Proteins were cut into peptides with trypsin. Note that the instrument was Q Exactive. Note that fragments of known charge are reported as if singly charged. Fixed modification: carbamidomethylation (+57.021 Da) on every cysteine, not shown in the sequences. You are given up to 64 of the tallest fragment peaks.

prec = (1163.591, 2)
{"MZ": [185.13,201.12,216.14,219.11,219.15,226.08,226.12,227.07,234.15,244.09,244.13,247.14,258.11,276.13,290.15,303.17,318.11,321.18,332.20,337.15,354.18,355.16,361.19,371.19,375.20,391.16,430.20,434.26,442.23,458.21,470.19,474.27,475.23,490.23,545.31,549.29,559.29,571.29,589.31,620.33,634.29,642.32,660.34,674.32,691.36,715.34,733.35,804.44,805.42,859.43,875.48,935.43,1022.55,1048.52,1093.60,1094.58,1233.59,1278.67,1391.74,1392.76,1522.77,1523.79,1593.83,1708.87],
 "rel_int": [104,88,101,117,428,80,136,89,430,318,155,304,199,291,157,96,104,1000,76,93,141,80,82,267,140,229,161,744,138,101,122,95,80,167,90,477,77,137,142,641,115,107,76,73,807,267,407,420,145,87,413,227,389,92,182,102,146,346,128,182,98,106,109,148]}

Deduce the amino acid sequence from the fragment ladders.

The precursor, m/z 1163.591 with charge state 2+, has neutral mass 2325.167 Da.

From a start of water plus a proton (19.018), the y ions read from the C-terminal end:
y2 234.15: +215.13 = a gap, perhaps K + S
y3 321.18: +87.03 = S
y4 434.26: +113.08 = L/I
y5 549.29: +115.03 = D
y6 620.33: +71.04 = A
y7 691.36: +71.03 = A
y8 804.44: +113.08 = L/I
y9 875.48: +71.04 = A
y10 1022.55: +147.07 = F
y11 1093.60: +71.05 = A
y13 1278.67: +185.07 = a gap, perhaps A + N, or G + Q
y(n) 1593.83: +315.16 = residues not identified by this step
y(n) 1708.87: +115.04 = D
Intact peptide (MH+) less the final y ion: 617.30 = residues not identified by this step

b ions in order from the N-terminus, measured from a proton (1.007):
b2 247.14: +246.13 = a gap, perhaps F + V
b3 375.20: +128.06 = Q
b4 490.23: +115.03 = D
b6 733.35: +243.12 = a gap, perhaps D + K, or G + W, or R + S
b8 935.43: +202.08 = a gap, perhaps A + M, or T + T
b9 1048.52: +113.09 = L/I
b11 1233.59: +185.07 = a gap, perhaps A + N, or G + Q

Joining the ladders at b 490.23 and y 1708.87: 128.08 = K

Together the steps give <246.13>QDKD<202.08>L<185.07>AFALAADLS<215.13>, with each open stretch written as its mass. L = Leu or Ile.

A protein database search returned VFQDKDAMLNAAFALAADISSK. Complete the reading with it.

- VF: calculated 246.137, observed 246.13
- AM: calculated 202.078, observed 202.08
- NA: calculated 185.080, observed 185.07
- SK: calculated 215.127, observed 215.13
The peptide's calculated mass is 2325.167 Da.

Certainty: near certain, 99%
Assignments:
  321.18 y(3)
  691.36 y(7)
  434.26 y(4)
  620.33 y(6)
  549.29 y(5)
  234.15 y(2)
  219.15 a(2)
  804.44 y(8)
  875.48 y(9)
  733.35 b(6)
  1022.55 y(10)
  1278.67 y(13)
  244.09 int. QD
  247.14 b(2)
  276.13 int. FQ
  371.19 int. LAAD
  715.34 b(6)-H2O
  391.16 int. FQD
  935.43 b(8)
  258.11 int. AAD
  1093.60 y(11)
  490.23 b(4)
  290.15 int. AAF
  244.13 int. DK
  1708.87 y(17)
  1233.59 b(11)
  375.20 b(3)
  219.11 int. AF
  1593.83 y(16)
  318.11 int. DAM
  185.13 int. AL
  216.14 y(2)-H2O
  303.17 y(3)-H2O
  1048.52 b(9)
  201.12 int. IS
  361.19 int. AAFA
  332.20 int. FAL